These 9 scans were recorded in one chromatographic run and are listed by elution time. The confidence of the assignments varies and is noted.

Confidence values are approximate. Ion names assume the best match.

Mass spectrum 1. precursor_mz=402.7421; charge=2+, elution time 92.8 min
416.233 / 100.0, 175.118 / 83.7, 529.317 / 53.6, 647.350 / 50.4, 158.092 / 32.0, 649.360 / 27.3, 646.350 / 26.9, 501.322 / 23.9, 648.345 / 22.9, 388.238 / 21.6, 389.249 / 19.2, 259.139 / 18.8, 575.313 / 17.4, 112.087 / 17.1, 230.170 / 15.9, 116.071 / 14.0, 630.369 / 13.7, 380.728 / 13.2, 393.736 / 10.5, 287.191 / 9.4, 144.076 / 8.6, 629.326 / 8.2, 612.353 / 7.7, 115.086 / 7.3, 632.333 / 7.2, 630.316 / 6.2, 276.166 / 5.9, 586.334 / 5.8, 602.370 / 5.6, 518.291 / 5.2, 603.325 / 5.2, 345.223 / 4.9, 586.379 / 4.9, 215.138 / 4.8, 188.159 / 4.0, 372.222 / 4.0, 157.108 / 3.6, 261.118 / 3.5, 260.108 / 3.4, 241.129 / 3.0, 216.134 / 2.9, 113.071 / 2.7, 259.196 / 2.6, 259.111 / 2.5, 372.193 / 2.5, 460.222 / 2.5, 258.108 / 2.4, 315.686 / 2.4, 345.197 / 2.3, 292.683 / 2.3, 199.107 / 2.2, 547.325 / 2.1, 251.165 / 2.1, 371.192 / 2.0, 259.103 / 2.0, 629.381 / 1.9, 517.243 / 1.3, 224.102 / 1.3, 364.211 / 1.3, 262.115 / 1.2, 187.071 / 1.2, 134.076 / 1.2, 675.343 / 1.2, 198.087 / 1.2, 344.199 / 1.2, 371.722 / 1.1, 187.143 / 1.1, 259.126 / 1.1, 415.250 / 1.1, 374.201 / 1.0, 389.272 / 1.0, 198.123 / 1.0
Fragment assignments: nothing assigned
Proposed peptides: no confident match

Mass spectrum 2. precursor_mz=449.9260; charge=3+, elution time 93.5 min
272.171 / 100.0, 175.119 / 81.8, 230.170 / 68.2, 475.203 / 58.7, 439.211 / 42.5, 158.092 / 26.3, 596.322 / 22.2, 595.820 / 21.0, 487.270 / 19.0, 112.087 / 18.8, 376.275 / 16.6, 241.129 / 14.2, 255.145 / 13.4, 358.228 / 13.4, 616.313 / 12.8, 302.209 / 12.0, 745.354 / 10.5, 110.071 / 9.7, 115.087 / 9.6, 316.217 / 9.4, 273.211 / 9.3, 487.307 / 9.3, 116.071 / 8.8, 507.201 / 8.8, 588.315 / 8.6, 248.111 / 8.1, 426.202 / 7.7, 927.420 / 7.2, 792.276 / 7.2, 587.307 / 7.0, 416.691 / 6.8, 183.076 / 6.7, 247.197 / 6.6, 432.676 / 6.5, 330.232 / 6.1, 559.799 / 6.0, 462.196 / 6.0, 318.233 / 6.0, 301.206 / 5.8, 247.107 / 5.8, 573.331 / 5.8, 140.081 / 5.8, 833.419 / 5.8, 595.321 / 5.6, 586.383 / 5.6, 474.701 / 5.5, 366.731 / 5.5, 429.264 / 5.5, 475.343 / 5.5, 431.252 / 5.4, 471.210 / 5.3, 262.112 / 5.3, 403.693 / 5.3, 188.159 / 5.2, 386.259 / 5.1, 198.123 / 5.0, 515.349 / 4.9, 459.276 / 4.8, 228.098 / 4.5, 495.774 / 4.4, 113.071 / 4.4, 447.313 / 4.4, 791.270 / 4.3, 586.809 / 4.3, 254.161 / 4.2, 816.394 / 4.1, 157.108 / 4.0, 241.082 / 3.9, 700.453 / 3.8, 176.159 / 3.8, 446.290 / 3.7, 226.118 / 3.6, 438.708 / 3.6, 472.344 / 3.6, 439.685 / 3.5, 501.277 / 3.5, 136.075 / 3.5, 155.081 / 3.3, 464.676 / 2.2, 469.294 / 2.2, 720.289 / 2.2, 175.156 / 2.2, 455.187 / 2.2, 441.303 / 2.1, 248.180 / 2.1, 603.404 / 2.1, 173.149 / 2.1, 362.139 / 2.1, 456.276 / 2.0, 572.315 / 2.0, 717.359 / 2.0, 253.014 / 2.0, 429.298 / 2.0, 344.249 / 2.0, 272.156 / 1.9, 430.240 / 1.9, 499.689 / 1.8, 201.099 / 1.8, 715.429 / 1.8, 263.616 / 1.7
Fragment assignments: y1 +R = 175.119 | y3(2+) +AK[TMT6plex] = 302.209 | y4(2+) +E = 366.731 | y5(2+) +E = 431.252 | y6(2+) +E = 495.774 | b1 +[TMT6plex]-Q = 358.228 | b2 +E = 487.270 | b3 +E = 616.313 | b4 +E = 745.354 | b5 +A = 816.394 | y1-H2O = 157.108 | y1-NH3 = 158.092 | y2-NH3 = 515.349 | y3-NH3 = 586.383 | y4-NH3 = 715.429 | a1 = 330.232 | a2 = 459.276 | a3 = 588.315 | a4 = 717.359 | Imm-R-NH3 = 112.087 | intact tag = 230.170
Proposed peptides: {"[TMT6plex]-QEEEAK[TMT6plex]R": "strong"}

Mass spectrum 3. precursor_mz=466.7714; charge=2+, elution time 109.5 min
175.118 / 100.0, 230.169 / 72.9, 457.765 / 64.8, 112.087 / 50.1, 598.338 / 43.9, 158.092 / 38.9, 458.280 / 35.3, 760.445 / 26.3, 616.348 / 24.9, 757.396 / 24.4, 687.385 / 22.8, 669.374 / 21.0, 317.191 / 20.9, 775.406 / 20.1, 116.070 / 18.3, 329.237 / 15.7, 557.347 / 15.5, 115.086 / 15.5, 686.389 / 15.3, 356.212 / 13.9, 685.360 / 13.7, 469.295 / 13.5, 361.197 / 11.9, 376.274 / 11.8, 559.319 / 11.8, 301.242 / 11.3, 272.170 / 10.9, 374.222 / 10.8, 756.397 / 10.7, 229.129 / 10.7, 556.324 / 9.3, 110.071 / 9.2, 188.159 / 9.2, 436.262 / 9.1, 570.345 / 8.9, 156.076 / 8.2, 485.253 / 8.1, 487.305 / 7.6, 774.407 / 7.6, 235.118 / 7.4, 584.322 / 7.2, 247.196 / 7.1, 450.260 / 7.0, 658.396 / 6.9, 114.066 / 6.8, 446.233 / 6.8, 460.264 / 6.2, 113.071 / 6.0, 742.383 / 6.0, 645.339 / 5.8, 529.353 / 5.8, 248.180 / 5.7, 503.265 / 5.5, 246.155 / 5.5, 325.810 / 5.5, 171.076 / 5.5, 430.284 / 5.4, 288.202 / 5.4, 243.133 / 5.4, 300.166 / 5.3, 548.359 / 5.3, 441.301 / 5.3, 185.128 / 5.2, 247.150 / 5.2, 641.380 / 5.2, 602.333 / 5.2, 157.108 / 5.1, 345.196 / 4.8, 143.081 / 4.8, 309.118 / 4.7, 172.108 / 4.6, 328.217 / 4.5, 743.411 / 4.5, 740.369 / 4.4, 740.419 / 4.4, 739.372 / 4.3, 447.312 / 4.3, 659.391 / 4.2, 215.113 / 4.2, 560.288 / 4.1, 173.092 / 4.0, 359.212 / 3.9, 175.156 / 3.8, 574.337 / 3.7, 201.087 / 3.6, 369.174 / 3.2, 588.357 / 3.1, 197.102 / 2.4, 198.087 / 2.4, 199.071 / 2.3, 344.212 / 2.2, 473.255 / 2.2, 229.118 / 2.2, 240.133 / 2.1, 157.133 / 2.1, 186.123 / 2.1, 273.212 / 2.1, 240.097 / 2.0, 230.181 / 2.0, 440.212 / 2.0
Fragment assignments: y1 +R = 175.118 | y2 +A = 246.155 | y3 +A = 317.191 | b1 +[TMT6plex]-D = 345.196 | b3 +AS = 503.265 | b4 +L = 616.348 | b5 +A = 687.385 | y1-H2O = 157.108 | y1-NH3 = 158.092 | y2-NH3 = 229.129 | y3-NH3 = 300.166 | b3-H2O = 485.253 | b4-H2O = 598.338 | b5-H2O = 669.374 | a4 = 588.357 | a5 = 659.391 | prec-H2O(2+) = 457.765 | Imm-R-NH3 = 112.087 | intact tag = 230.169
Proposed peptides: {"[TMT6plex]-DASLAAR": "weak"}

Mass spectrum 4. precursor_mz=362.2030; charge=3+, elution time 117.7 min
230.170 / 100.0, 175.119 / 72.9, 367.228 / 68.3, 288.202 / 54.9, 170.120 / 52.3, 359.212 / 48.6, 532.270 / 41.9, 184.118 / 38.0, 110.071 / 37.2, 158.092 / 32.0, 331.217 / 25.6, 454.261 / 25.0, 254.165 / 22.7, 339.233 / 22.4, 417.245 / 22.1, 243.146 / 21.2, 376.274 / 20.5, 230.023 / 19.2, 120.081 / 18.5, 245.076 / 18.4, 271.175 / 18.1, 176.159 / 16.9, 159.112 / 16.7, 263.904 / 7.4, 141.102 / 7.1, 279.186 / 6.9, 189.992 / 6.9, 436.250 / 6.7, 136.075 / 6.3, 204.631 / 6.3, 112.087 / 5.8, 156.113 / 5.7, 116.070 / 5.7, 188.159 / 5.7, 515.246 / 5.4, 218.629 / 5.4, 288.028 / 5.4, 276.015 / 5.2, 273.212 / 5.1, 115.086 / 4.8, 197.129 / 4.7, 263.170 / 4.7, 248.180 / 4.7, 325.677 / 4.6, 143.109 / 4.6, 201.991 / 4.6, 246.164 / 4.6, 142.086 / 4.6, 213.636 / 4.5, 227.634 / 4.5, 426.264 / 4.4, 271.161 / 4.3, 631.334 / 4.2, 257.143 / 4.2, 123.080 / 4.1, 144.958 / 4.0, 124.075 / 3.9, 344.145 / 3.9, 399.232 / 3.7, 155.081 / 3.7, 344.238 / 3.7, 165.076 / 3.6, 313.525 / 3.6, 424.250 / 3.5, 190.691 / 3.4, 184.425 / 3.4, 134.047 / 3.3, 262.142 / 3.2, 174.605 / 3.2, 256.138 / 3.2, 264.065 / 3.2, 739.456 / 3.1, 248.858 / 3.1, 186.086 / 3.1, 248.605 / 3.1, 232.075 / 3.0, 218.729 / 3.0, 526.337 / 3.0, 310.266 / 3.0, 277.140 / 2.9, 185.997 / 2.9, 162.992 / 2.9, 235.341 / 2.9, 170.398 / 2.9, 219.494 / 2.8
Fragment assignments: y1 +R = 175.119 | y2 +L = 288.202 | y3 +E = 417.245 | y4 +D = 532.270 | y5 +V = 631.334 | b1 +[TMT6plex]-H = 367.228 | b1(2+) = 184.118 | b2 +S = 454.261 | b2(2+) = 227.634 | y1-NH3 = 158.092 | y2-NH3 = 271.175 | y3-H2O = 399.232 | y4-NH3 = 515.246 | b2-H2O = 436.250 | b2-H2O(2+) = 218.629 | b4-H2O(2+) = 325.677 | a1 = 339.233 | a2 = 426.264 | internal DE = 245.076 | internal VDE = 344.145 | Imm-H = 110.071 | Imm-R-NH3 = 112.087 | intact tag = 230.170
Proposed peptides: {"[TMT6plex]-HSVDELR": "strong"}

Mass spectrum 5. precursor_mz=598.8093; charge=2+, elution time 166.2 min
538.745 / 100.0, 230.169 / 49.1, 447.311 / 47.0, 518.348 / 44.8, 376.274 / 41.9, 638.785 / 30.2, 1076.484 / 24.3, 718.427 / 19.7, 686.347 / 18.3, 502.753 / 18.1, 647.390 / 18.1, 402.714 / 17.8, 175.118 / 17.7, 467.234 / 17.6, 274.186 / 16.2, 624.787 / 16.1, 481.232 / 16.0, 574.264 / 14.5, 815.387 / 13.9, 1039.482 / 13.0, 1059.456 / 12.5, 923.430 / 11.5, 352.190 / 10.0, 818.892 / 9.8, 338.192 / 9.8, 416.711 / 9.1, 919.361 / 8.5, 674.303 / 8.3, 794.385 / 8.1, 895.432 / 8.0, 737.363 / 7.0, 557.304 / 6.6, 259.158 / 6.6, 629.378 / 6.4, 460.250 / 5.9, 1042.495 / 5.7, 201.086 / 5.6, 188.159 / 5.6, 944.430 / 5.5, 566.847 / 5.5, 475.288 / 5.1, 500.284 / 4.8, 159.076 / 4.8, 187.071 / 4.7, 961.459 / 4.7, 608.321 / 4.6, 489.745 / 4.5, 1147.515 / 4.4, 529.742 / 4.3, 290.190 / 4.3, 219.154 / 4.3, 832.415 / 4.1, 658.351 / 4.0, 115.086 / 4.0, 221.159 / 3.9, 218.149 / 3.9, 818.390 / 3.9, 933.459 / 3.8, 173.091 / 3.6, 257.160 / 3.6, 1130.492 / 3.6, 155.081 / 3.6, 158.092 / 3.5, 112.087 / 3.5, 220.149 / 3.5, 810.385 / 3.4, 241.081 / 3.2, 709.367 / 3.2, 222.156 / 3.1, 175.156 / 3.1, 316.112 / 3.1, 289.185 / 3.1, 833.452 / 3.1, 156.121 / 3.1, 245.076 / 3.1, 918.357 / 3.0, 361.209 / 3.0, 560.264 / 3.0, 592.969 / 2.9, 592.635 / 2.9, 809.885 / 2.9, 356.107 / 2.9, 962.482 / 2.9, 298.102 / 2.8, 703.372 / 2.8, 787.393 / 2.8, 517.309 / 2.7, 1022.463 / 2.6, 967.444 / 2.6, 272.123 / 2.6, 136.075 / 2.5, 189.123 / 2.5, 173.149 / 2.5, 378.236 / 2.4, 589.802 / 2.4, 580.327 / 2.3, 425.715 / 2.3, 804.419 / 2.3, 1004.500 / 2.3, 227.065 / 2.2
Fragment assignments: y1 +R = 175.118 | y2 +V = 274.186 | y4 +GE = 460.250 | b4 = 608.321 | b5 +E = 737.363 | b6 +G = 794.385 | b7 +E = 923.430 | y1-NH3 = 158.092 | y2-NH3 = 257.160 | a4 = 580.327 | a5 = 709.367 | a7 = 895.432 | prec-H2O(2+) = 589.802 | Imm-R-NH3 = 112.087 | intact tag = 230.169
Proposed peptides: {"[TMT6plex]-GSSFEGEVR": "moderate"}
Further peaks fit a co-eluting peptide: [TMT6plex]-MRGEEEDAEAAK[TMT6plex], 3+, precursor 598.64. Ions: y1 = 376.274 | y2 = 447.311 | b2 = 517.309 | y3 = 518.348 | y4 = 647.390 | b4 = 703.372 | y5 = 718.427 | b5 = 832.415 | y6 = 833.452 | b6 = 961.459 | b7 = 1076.484 | b8 = 1147.515

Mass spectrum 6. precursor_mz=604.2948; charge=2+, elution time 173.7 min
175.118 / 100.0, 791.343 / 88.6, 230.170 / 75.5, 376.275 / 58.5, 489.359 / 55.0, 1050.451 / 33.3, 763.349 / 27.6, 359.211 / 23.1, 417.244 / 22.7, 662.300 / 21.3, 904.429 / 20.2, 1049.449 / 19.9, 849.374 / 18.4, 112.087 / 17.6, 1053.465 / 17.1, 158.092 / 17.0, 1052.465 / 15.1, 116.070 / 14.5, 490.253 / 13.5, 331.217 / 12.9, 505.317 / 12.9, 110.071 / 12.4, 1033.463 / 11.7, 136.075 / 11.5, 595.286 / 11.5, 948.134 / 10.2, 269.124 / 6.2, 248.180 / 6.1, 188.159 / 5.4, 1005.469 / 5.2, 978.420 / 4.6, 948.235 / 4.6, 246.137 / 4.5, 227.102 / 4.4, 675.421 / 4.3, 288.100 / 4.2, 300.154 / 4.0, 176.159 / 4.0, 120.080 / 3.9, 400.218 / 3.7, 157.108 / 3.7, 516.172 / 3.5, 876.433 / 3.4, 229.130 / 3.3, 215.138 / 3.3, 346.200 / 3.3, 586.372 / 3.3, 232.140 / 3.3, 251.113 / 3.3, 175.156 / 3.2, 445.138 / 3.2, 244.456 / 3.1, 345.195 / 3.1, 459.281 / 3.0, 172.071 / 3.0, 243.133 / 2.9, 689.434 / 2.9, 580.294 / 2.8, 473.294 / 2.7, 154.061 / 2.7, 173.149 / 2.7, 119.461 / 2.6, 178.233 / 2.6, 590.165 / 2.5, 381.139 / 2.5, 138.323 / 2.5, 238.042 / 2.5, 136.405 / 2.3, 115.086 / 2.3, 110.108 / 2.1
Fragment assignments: y1 +R = 175.118 | y3 +LE = 417.244 | y7 = 849.374 | b1 +[TMT6plex]-E = 359.211 | b2 +M = 490.253 | b4 +DG = 662.300 | b5 +E = 791.343 | b6 +L = 904.429 | b7 +E = 1033.463 | y1-H2O = 157.108 | y1-NH3 = 158.092 | y3-NH3 = 400.218 | a1 = 331.217 | a5 = 763.349 | a6 = 876.433 | a7 = 1005.469 | prec-H2O(2+) = 595.286 | internal EL-CO = 215.138 | internal EL = 243.133 | internal GEL = 300.154 | Imm-R-NH3 = 112.087 | intact tag = 230.170
Proposed peptides: {"[TMT6plex]-EMDGELER": "weak"}

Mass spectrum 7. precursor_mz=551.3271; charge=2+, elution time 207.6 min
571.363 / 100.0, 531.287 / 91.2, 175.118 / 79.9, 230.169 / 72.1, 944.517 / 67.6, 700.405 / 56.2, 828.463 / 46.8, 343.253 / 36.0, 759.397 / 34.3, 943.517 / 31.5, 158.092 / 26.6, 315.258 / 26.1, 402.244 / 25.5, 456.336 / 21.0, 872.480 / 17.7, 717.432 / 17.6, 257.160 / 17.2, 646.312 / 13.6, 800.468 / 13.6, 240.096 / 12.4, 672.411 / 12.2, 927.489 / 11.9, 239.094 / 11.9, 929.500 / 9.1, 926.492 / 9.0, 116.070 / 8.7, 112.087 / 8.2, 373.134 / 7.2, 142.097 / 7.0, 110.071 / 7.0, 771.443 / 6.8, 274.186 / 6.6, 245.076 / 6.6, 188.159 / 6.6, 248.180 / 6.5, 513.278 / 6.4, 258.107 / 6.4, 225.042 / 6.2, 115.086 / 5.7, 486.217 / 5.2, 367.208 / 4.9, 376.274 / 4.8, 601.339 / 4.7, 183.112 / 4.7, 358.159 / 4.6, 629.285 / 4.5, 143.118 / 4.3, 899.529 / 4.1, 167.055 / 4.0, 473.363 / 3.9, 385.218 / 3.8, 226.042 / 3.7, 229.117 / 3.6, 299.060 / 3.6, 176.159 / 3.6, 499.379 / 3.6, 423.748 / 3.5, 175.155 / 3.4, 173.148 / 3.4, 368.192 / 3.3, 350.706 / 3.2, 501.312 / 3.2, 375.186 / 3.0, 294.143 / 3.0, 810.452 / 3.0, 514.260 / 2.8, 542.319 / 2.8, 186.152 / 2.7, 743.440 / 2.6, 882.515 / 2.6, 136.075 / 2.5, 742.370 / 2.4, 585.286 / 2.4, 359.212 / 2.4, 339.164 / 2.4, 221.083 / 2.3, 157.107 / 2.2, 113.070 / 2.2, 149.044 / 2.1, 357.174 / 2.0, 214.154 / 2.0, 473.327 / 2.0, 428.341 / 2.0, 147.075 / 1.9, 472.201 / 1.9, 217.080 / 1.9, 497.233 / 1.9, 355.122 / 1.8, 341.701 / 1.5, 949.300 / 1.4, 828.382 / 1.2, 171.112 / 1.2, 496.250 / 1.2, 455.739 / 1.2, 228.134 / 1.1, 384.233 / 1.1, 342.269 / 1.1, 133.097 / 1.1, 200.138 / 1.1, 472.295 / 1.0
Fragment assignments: y1 +R = 175.118 | y2 +V = 274.186 | y3 +Q = 402.244 | y4 +E = 531.287 | y5 +D = 646.312 | y6 +L = 759.397 | b1 +[TMT6plex]-I = 343.253 | b2 +L = 456.336 | b3 +D = 571.363 | b4 +E = 700.405 | b5 +Q = 828.463 | y1-H2O = 157.107 | y1-NH3 = 158.092 | y2-NH3 = 257.160 | y3-H2O = 384.233 | y3-NH3 = 385.218 | y4-H2O = 513.278 | y4-NH3 = 514.260 | y5-NH3 = 629.285 | y6-NH3 = 742.370 | b5-H2O = 810.452 | a1 = 315.258 | a2 = 428.341 | a4 = 672.411 | a5 = 800.468 | prec-H2O(2+) = 542.319 | internal QV-CO = 200.138 | internal DE-CO = 217.080 | internal QV = 228.134 | internal LD = 229.117 | internal EQ-H2O = 240.096 | internal DE = 245.076 | internal EQ = 258.107 | internal EQV-H2O = 339.164 | internal DEQ-H2O = 355.122 | internal EQV = 357.174 | internal LDE = 358.159 | internal DEQ = 373.134 | internal DEQV = 472.201 | internal LDEQ = 486.217 | Imm-R-NH3 = 112.087 | intact tag = 230.169
Proposed peptides: {"[TMT6plex]-ILDEQVR": "strong"}
Further peaks fit a co-eluting peptide: [TMT6plex]-ELEVAVGR, 2+, precursor 551.33. Ions: b2 = 472.295 | y5 = 501.312 | b3 = 601.339 | y7 = 743.440 | b5 = 771.443

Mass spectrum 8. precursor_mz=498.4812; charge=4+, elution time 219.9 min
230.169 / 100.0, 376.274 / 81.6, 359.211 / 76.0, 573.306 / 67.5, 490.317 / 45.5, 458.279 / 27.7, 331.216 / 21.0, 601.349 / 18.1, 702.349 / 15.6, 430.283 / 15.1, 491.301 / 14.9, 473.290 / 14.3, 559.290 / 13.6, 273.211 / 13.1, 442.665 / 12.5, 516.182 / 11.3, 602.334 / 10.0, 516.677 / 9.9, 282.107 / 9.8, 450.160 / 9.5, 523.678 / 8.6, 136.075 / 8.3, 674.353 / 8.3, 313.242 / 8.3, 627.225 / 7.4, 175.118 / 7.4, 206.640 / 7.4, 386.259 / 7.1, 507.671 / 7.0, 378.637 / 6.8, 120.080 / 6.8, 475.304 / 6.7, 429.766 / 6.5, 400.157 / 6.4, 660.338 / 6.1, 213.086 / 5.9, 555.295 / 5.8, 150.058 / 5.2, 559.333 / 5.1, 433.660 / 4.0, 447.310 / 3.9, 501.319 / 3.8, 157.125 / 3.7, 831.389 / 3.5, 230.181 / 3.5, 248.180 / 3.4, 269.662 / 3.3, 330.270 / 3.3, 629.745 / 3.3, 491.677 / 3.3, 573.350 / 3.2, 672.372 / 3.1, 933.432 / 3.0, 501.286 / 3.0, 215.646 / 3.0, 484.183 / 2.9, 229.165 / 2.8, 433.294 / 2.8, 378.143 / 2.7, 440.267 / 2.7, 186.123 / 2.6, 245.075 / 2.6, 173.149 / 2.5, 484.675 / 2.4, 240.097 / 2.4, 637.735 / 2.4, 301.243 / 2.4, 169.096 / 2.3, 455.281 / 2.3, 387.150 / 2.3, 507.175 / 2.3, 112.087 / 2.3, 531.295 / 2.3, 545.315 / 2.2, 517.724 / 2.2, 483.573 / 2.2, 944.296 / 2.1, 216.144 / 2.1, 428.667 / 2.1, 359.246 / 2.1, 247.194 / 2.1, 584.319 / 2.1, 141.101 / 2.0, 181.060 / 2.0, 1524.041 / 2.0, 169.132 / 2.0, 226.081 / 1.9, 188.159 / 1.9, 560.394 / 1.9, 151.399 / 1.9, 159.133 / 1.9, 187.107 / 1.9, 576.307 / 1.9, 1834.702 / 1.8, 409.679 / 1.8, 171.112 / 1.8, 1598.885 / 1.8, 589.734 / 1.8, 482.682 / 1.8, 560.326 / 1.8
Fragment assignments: nothing assigned
Proposed peptides: no peptide assigned

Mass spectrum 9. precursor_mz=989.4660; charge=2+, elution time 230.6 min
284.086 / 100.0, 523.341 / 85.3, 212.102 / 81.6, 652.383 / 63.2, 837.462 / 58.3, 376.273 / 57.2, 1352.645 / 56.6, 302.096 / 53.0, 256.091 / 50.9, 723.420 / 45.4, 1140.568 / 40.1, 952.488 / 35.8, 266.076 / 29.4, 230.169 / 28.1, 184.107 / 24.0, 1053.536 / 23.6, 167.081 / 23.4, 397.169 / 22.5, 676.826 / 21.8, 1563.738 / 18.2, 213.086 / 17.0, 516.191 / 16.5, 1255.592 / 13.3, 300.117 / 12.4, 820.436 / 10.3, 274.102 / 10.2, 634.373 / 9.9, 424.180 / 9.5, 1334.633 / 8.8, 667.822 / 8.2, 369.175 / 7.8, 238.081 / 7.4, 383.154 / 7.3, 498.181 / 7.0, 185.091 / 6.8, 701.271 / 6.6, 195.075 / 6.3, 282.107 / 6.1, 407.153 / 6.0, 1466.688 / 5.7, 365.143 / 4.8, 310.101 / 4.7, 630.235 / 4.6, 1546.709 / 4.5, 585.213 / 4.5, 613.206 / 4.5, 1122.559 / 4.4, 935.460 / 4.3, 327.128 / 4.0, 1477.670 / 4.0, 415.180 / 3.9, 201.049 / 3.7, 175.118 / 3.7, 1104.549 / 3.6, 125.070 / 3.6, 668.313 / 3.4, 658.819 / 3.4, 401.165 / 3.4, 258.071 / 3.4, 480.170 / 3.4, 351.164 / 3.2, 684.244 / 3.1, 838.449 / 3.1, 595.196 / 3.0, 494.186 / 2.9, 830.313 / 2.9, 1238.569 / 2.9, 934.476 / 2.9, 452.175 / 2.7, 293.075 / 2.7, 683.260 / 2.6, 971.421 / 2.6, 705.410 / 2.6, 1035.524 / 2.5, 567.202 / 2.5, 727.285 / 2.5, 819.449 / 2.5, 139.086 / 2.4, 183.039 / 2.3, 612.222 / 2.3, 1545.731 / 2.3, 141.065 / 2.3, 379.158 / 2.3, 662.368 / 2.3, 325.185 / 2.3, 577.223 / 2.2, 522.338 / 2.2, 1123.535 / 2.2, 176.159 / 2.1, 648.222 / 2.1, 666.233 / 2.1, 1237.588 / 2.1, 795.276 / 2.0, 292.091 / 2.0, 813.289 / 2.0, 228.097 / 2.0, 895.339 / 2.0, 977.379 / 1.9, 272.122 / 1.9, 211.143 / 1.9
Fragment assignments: nothing assigned
Proposed peptides: no peptide assigned

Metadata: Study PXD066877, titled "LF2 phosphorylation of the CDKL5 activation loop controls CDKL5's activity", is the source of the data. The specimen is from Chlamydomonas reinhardtii. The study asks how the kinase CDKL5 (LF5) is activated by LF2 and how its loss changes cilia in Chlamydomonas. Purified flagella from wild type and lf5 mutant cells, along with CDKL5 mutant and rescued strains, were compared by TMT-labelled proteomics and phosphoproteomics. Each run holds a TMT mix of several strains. Digestion of the proteins employed trypsin. MS/MS fragmentation: HCD.